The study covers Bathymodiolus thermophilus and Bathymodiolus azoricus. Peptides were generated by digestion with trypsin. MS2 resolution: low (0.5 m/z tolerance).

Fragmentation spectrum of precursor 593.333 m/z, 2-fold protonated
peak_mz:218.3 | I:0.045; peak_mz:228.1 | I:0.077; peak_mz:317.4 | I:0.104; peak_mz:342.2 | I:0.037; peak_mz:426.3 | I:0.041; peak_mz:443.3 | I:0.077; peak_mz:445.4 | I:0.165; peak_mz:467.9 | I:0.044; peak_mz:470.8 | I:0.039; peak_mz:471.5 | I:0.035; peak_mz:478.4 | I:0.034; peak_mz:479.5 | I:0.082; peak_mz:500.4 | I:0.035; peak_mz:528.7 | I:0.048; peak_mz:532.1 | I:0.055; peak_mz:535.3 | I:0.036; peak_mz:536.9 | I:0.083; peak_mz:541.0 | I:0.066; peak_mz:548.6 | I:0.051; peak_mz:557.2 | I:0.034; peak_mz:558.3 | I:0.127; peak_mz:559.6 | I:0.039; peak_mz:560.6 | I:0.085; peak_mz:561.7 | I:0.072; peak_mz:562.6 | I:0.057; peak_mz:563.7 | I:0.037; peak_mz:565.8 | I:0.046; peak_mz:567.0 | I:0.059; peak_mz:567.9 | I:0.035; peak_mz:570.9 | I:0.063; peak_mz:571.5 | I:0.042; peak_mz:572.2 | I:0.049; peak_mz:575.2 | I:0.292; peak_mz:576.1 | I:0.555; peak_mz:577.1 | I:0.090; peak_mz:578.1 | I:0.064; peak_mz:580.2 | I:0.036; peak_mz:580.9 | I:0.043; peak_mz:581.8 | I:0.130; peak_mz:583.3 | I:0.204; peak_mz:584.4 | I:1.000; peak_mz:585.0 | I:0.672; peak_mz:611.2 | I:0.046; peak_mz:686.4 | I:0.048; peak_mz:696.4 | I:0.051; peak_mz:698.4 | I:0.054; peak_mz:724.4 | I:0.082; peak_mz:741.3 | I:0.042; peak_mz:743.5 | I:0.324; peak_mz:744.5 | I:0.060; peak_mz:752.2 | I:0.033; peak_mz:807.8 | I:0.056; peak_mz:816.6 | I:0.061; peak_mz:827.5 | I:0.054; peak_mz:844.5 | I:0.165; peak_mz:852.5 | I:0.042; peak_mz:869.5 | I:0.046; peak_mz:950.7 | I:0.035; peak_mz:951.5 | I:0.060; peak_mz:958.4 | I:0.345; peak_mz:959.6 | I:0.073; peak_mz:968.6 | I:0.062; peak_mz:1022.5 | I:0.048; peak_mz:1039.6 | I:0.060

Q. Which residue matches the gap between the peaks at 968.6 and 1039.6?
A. Observed 71.0, residue mass 71.0, matched to alanine (A).

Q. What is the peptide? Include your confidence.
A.
  INNTGQIQVAK (near certain, 99%)

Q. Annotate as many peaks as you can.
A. {"584.4": "p-H2O^2", "958.4": "y9", "743.5": "y7", "445.4": "y4", "844.5": "y8", "558.3": "y5", "317.4": "y3", "536.9": "y10^2", "724.4": "b7-NH3", "228.1": "b2", "443.3": "b4", "959.6": "y9 M+1", "968.6": "b9", "951.5": "b9-NH3", "1039.6": "b10", "744.5": "y7 M+1", "827.5": "y8-NH3", "1022.5": "b10-NH3", "686.4": "y6", "611.2": "b6-NH3", "869.5": "b8", "218.3": "y2", "852.5": "b8-NH3", "426.3": "b4-NH3", "342.2": "b3", "500.4": "b5"}

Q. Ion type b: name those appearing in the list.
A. b2, b3, b4, b5, b8, b9 and b10.

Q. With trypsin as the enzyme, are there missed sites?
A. No, none.

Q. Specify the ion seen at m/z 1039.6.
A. Ion b10 is the peak at m/z 1039.6: the first 10 residues (INNTGQIQVA), charge 1+.

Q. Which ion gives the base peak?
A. mz=584.4; ion=p-H2O^2; description=the whole peptide after loss of water